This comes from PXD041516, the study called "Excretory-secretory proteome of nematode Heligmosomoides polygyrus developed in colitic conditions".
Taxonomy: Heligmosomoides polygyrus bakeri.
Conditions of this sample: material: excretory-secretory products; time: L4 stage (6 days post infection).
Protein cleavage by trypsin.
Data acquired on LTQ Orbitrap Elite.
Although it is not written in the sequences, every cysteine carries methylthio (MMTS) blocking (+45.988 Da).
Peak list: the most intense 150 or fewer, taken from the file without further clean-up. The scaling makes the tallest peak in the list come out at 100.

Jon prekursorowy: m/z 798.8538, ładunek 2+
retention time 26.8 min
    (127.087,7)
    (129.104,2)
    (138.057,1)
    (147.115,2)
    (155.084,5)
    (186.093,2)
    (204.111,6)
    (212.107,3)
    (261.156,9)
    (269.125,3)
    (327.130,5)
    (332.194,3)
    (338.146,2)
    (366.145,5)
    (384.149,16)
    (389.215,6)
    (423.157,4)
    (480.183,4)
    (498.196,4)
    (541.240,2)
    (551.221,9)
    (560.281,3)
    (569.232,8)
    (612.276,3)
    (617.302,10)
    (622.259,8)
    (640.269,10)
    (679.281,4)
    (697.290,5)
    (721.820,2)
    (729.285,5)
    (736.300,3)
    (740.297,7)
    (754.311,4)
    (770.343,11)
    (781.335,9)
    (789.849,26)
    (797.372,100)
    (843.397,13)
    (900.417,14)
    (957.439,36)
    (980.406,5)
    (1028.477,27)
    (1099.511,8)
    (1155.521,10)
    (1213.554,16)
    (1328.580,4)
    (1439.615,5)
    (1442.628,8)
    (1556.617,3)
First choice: GPGGDGGAAGGPEGGNGAGGK
Confidence in the match: 0.99
Formula: C62H97N23O27
Precursor error: +0.4 ppm
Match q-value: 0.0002
Protein match: HintN domain-containing protein (HPBE_LOCUS675, A0A183F3D2)
Taxon: Heligmosomoides polygyrus
Order not fixed by the main ion series: P12-E13, G15-N16
What each peak is: 127.09 (a2), 147.12 (y1), 155.08 (b2), 261.16 (y3), 269.13 (b4), 327.13 (int PGGD), 332.19 (y4), 366.15 (b5-H2O), 384.15 (b5), 389.22 (y5), 480.18 (b7-H2O), 498.20 (b7), 541.24 (a8), 551.22 (b8-H2O), 560.28 (y7), 569.23 (b8), 612.28 (a9), 617.30 (y8), 622.26 (b9-H2O), 640.27 (b9), 679.28 (b10-H2O), 697.29 (b10), 721.82 (y19²⁺), 736.30 (b11-H2O), 754.31 (b11), 770.34 (y20²⁺), 789.85 (parent-H2O²⁺), 843.40 (y10), 900.42 (y11), 957.44 (y12), 980.41 (b13), 1028.48 (y13), 1099.51 (y14), 1213.55 (y16), 1328.58 (y17), 1442.63 (y19)